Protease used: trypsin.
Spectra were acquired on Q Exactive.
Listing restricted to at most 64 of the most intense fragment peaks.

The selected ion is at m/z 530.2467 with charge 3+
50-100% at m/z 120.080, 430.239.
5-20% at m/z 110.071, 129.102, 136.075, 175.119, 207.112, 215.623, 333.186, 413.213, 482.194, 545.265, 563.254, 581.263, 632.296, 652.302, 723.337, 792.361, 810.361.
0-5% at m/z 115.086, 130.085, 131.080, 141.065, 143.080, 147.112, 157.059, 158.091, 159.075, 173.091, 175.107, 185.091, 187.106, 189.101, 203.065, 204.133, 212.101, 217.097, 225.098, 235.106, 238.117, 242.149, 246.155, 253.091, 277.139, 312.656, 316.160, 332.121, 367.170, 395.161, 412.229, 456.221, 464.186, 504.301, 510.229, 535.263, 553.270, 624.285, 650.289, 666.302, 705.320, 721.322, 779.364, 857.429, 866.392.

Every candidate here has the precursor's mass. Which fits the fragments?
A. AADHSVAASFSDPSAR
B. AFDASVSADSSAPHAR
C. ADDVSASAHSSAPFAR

(A)
Series b and y, matched ions: 15 for A, 3 for B and 2 for C.

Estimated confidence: 99%
Fragment matches: 110.071 [immonium H], 115.086 [a2], 120.080 [immonium F], 131.080 [int. AS-CO], 141.065 [int. AS-H2O], 143.080 [b2], 158.091 [y1-NH3], 159.075 [int. AS], 175.119 [y1], 185.091 [int. PS], 187.106 [int. SV], 203.065 [int. SD], 207.112 [y4-NH3++], 215.623 [y4++], 217.097 [int. SF-H2O], 225.098 [int. HS], 235.106 [int. SF], 242.149 [int. VAA], 246.155 [y2], 253.091 [int. DH], 316.160 [y3-NH3], 333.186 [y3], 367.170 [a4], 395.161 [b4], 412.229 [y4-H2O], 413.213 [y4-NH3], 430.239 [y4], 464.186 [b5-H2O], 482.194 [b5], 545.265 [y5], 553.270 [a6], 563.254 [b6-H2O], 581.263 [b6], 632.296 [y6], 652.302 [b7], 723.337 [b8], 779.364 [y7], 792.361 [b9-H2O], 866.392 [y8]